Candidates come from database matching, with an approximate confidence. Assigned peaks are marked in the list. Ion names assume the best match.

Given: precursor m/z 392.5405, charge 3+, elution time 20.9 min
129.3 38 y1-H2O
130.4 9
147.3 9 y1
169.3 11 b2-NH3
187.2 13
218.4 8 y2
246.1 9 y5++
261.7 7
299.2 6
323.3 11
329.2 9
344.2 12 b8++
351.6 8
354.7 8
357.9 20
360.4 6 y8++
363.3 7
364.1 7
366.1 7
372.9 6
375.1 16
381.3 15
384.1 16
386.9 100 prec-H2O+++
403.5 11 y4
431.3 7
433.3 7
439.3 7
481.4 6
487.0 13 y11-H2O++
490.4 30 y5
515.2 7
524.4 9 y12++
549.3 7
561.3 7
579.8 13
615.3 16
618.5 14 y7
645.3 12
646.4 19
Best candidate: KGPSSTGASGQAK
Probability: 0.99
Molecular formula: C47H82N16O19
Error: +4.6 ppm
Intensity explained: 50%
Backbone bonds with an ion: 7 of 12

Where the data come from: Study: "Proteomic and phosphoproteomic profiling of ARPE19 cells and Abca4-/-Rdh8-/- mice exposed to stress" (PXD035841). The study covers Homo sapiens and Mus musculus. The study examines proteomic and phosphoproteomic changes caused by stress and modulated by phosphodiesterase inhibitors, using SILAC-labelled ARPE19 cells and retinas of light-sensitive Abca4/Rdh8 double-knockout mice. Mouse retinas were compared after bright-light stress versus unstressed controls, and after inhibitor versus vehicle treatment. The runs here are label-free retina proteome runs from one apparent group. Sample conditions: genotype: Abca4-/-Rdh8-/- double knockout; material: retina. Protease used: trypsin. The mass spectrometer used was Orbitrap Fusion Lumos, with HCD as the fragmentation method. Low-resolution MS/MS; allow 0.5 m/z on fragment masses.